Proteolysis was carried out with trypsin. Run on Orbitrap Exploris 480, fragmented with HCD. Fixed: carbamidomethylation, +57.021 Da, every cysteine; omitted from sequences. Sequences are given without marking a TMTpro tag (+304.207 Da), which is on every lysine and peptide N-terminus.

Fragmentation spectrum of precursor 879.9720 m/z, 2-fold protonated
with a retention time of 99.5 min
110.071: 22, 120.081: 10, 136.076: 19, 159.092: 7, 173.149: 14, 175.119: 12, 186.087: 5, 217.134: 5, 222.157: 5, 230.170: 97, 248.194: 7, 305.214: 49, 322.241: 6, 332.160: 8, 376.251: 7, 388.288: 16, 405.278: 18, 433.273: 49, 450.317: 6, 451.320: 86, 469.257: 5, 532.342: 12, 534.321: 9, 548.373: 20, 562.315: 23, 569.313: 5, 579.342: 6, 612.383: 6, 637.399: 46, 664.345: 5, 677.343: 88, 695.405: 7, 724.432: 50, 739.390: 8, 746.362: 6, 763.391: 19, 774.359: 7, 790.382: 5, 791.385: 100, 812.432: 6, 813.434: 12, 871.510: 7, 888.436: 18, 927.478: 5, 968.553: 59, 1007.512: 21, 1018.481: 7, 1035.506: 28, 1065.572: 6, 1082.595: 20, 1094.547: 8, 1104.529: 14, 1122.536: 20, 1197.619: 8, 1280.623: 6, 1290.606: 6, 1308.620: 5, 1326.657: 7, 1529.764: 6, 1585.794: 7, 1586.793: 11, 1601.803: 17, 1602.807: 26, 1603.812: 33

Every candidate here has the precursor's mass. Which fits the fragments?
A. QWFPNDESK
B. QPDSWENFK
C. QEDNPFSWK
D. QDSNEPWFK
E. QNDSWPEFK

The peptide is QEDNPFSWK (C). Compare the matched b and y ions: 4 for A, 4 for B, 15 for C, 4 for D and 4 for E.

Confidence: 99%
Labelled peaks: y1 +K = 451.320; y2 +W = 637.399; y3 +S = 724.432; y5 +PF = 968.553; y6 +N = 1082.595; y7 +D = 1197.619; y8 +E = 1326.657; b1 +Q = 433.273; b2 +E = 562.315; b3 +D = 677.343; b4 +N = 791.385; b5 +P = 888.436; b6 +F = 1035.506; b7 +S = 1122.536; b8 +W = 1308.620; y6-17 = 1065.572; b4-17 = 774.359; b6-17 = 1018.481; b7-18 = 1104.529; b8-18 = 1290.606; a1 = 405.278; a2 = 534.321; a4 = 763.391; a6 = 1007.512; a7 = 1094.547; a8 = 1280.623; int. PFS = 332.160; immonium F = 120.081; immonium W = 159.092; whole tag = 305.214